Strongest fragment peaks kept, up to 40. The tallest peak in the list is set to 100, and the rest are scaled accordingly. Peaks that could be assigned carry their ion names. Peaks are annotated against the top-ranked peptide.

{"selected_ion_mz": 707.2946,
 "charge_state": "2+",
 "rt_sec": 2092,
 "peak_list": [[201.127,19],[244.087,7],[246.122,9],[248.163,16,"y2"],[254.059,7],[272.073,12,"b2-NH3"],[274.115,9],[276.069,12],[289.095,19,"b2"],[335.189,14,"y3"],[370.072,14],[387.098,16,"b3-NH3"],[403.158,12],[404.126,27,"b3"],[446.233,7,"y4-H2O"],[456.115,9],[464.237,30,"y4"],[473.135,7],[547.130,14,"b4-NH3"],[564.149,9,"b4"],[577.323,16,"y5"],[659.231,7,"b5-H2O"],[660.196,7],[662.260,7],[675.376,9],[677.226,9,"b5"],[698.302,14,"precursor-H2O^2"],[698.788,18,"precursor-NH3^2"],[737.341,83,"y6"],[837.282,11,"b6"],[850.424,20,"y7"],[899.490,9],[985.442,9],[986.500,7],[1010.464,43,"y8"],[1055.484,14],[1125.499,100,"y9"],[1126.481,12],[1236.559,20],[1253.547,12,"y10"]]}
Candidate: C[Carbamidomethyl]QDC[Carbamidomethyl]IC[Carbamidomethyl]LESTK - near certain, 99%
Modifications: carbamidomethylation on C1, carbamidomethylation on C4 and carbamidomethylation on C6; Calculated mass: 1412.5734 Da; Error: +0.9 ppm; Cleavages seen: 9 of 10; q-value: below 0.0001; Measured neutral mass: 1412.575 Da

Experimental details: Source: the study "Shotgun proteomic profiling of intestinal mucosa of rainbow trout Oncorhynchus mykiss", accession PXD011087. The origin of the sample is Oncorhynchus mykiss. The protein sample was treated with trypsin for digestion. Instrument | TripleTOF 5600.